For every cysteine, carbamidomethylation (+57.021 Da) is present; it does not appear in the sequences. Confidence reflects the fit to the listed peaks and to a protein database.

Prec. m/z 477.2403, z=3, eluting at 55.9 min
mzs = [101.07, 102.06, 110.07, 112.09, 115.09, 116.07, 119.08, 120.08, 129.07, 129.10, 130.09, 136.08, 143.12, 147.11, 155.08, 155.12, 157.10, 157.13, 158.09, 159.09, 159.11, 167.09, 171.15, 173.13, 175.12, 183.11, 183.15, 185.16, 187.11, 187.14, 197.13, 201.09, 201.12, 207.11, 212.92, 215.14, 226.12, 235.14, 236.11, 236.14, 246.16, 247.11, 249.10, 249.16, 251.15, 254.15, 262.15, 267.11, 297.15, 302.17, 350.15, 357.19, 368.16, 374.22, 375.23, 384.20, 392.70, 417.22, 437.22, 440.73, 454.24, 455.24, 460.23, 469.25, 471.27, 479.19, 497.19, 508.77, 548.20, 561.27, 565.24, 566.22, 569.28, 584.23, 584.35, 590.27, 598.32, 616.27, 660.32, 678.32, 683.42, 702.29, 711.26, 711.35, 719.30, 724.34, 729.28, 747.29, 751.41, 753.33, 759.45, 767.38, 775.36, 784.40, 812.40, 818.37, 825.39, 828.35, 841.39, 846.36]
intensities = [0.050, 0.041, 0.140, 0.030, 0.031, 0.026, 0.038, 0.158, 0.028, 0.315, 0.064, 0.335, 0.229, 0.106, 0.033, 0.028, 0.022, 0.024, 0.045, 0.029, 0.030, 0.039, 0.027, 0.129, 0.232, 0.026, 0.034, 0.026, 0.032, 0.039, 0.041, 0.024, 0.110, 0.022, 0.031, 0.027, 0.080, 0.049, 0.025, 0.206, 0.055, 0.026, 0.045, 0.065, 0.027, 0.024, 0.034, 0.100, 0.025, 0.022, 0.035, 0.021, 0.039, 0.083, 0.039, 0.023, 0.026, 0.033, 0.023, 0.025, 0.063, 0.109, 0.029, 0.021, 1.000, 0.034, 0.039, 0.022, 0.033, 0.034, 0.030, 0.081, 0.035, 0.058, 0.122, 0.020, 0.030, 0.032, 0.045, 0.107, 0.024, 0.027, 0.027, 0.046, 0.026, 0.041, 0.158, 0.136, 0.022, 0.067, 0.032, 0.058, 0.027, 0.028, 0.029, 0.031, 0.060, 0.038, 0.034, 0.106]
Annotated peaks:
* 175.12 = y1
* 246.16 = y2
* 374.22 = y3
* 471.27 = y4
* 236.14 = y4^2
* 584.35 = y5
* 683.42 = y6
* 267.11 = b2
* 368.16 = b3
* 497.19 = b4
* 584.23 = b5
* 747.29 = b6
* 846.36 = b7
* 158.09 = y1-17
* 357.19 = y3-17
* 454.24 = y4-17
* 249.10 = b2-18
* 350.15 = b3-18
* 479.19 = b4-18
* 566.22 = b5-18
* 729.28 = b6-18
* 828.35 = b7-18
* 102.06 = a1
* 719.30 = a6
* 226.12 = int. PQ
* 297.15 = int. PQA
* 101.07 = immonium Q
* 110.07 = immonium H
* 112.09 = immonium R-17
* 136.08 = immonium Y
Proposed peptide: EHTESYVIPQAR
Confidence: very high
Formula: C62H96N18O21
Calculated mass: 1428.6997 Da
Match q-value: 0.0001
Organism: Mus musculus
Precursor neutral mass: 1428.699 Da
Order taken from the database: E1-H2

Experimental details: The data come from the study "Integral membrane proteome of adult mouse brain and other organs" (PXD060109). Organism of origin: Mus musculus. Conditions of this sample: genotype: wild type; material: bladder; extract: integral membrane fraction (carbonate-extracted); time: adult. The digestion used trypsin.